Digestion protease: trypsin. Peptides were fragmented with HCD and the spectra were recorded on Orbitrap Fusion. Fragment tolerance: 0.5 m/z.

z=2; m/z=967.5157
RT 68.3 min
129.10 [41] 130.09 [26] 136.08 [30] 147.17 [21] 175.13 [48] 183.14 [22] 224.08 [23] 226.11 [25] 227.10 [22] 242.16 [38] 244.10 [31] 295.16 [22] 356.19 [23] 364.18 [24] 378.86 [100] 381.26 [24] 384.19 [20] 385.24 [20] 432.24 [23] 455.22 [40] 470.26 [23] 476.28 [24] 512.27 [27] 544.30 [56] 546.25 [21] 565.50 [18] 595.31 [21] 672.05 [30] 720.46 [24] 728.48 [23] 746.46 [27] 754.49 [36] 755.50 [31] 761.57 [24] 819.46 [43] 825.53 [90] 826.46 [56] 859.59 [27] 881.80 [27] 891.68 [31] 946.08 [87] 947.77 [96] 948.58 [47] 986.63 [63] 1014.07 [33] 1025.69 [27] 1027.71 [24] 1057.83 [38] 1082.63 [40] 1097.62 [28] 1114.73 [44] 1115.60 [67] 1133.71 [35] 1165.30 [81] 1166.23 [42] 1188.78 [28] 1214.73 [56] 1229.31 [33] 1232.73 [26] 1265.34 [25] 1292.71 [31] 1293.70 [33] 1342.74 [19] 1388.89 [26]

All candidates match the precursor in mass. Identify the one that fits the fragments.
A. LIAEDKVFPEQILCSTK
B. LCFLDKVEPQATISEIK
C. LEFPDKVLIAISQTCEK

Option B: LCFLDKVEPQATISEIK. b and y ions matched to peaks: 4 for A, 13 for B and 2 for C.

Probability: 99%
Peak annotations: y1 (147.17); y4 (476.28); y7 (761.57); y9 (986.63); y10 (1115.60); y11 (1214.73); y12 (1342.74); y12^2+ (672.05); y15^2+ (859.59); b3 (364.18); b6 (720.46); b7 (819.46); y1-H2O (129.10); y2-H2O (242.16); y10-H2O (1097.62)